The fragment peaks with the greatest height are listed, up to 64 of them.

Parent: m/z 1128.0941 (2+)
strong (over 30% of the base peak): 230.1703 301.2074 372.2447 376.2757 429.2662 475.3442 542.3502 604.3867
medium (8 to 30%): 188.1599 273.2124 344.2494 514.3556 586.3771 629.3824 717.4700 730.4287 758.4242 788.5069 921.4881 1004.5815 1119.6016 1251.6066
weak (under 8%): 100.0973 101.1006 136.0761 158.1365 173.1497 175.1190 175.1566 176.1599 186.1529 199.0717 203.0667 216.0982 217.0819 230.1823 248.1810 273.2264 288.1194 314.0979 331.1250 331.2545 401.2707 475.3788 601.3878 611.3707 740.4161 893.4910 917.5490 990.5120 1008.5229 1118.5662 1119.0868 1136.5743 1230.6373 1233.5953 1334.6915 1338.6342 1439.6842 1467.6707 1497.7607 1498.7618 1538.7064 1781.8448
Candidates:
1. [+229.1629]-AAGLSEYSQDSEAIEVK[+229.1629]	99%
Modified residues: a TMT 6/10/11-plex tag on the N-terminus and a TMT 6/10/11-plex tag on K17
Calculated mass: 2254.1735 Da
Precursor mass error: +0.1 ppm
Matched intensity: 93%
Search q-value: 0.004
Observed mass: 2254.174 Da
Peptide ends: one end was not made by the enzyme
Marked peaks: 136.0761 (Y immonium), 199.0717 (SE-H2O internal), 203.0667 (DS internal), 216.0982 (SQ internal), 217.0819 (SE internal), 230.1703 (whole tag), 273.2124 (a1), 288.1194 (SEA internal), 301.2074 (b1), 331.1250 (SQD internal), 344.2494 (a2), 372.2447 (b2), 376.2757 (y1), 401.2707 (a3), 429.2662 (b3), 475.3442 (y2), 514.3556 (a4), 542.3502 (b4), 586.3771 (y3-H2O), 601.3878 (a5), 604.3867 (y3), 611.3707 (b5-H2O), 629.3824 (b5), 717.4700 (y4), 730.4287 (a6), 740.4161 (b6-H2O), 758.4242 (b6), 788.5069 (y5), 893.4910 (a7), 917.5490 (y6), 921.4881 (b7), 990.5120 (b8-H2O), 1004.5815 (y7), 1008.5229 (b8), 1118.5662 (b9-H2O), 1119.0868 (p-H2O^2), 1119.6016 (y8), 1136.5743 (b9), 1230.6373 (y9-NH3), 1233.5953 (b10-H2O), 1251.6066 (b10), 1334.6915 (y10), 1338.6342 (b11), 1439.6842 (a12), 1467.6707 (b12), 1497.7607 (y11), 1498.7618 (y11 isotope), 1538.7064 (b13)

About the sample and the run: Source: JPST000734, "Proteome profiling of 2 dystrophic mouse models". This one is from Mus musculus. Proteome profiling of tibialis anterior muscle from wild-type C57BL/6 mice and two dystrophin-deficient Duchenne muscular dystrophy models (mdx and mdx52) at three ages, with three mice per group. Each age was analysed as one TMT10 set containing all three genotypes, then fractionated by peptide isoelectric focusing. Sample details: strain: C57BL/6 background; material: tibialis anterior muscle; health: mixed: healthy and Duchenne muscular dystrophy models; time: 16 weeks of age; multiplexed genotypes: wild type, mdx, mdx52 (3 mice each); fraction: IEF fraction 20. Enzyme: trypsin. For these measurements the instrument was Q Exactive and fragmentation was done by HCD.